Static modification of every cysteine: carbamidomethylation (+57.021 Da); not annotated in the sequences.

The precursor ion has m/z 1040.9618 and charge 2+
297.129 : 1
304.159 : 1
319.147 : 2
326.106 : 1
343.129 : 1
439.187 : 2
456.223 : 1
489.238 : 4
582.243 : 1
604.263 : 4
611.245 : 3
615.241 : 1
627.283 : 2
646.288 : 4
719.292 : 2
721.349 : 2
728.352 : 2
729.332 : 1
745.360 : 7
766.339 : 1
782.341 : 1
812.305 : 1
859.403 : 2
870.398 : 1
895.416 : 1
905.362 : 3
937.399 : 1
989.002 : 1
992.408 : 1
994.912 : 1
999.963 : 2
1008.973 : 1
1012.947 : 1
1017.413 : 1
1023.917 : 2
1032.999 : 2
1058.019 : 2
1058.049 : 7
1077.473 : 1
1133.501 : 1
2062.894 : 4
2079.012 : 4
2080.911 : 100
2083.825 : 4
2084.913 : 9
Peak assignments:
489.238  y4
604.263  y5 +D
719.292  y6 +D
905.362  y7 +W
343.129  b4
456.223  b5 +I
646.288  b6 +W(+3.99)
745.360  b7 +V
859.403  b9 +GG
326.106  b4-NH3
439.187  b5-NH3
2080.911  precursor
Candidate: GNGNIW(+3.99)VGGM(+15.99)GIWDDQDAR (prob. 0.85)
Modified residues: oxidation to kynurenine on W6 and oxidation on M10 | Mass error: +1.1 ppm | Backbone bonds with an ion: 9 of 18 | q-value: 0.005 | Protein match: Outer membrane autotransporter barrel domain protein (Amuc_0687, B2UPY9) | Location: 770-788 | Measured neutral mass: 2079.909 Da

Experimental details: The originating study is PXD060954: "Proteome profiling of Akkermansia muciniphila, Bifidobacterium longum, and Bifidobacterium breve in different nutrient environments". The sample originates from Akkermansia muciniphila ATCC BAA-835. Sample conditions: strain: ATCC BAA-835; treatment: monoculture; medium: BHI base medium; material: cell pellet; time: 24 h. The proteins were cleaved with trypsin. The instrument used was timsTOF Pro.